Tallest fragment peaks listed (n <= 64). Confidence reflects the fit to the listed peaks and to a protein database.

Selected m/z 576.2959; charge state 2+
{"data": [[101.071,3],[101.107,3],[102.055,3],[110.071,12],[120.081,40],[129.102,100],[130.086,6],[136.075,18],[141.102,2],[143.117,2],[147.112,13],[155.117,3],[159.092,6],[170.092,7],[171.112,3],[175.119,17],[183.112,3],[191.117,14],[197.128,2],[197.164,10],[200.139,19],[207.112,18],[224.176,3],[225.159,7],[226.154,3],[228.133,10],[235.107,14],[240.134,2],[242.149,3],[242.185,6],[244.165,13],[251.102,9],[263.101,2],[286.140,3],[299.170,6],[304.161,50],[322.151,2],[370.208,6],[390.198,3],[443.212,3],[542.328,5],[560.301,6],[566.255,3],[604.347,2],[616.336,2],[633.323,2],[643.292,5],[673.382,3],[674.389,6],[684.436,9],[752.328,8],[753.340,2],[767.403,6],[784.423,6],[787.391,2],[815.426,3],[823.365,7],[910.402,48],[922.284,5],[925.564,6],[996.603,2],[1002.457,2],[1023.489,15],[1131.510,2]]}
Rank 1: KLSAWFDER
Estimated probability: 99%
Could also be: none in contention
Mods: none; Molecular formula: C53H78N14O15; Mass error: +0.1 ppm; Bond coverage: 7 of 8
Peak labels: 101.107 a1; 102.055 immonium E; 120.081 immonium F; 159.092 immonium W; 175.119 y1; 224.176 b2-H2O; 225.159 b2-NH3; 242.185 b2; 304.161 y2; 566.255 y4; 752.328 y5; 823.365 y6; 910.402 y7; 1023.489 y8

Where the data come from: The biological source of the sample is Homo sapiens. Sample details: run type: fraction series; strain: MHCC97H; material: cells; health: hepatocellular carcinoma; method: Q Exactive, data-dependent LC-MS/MS. Ion dissociation was performed by HCD.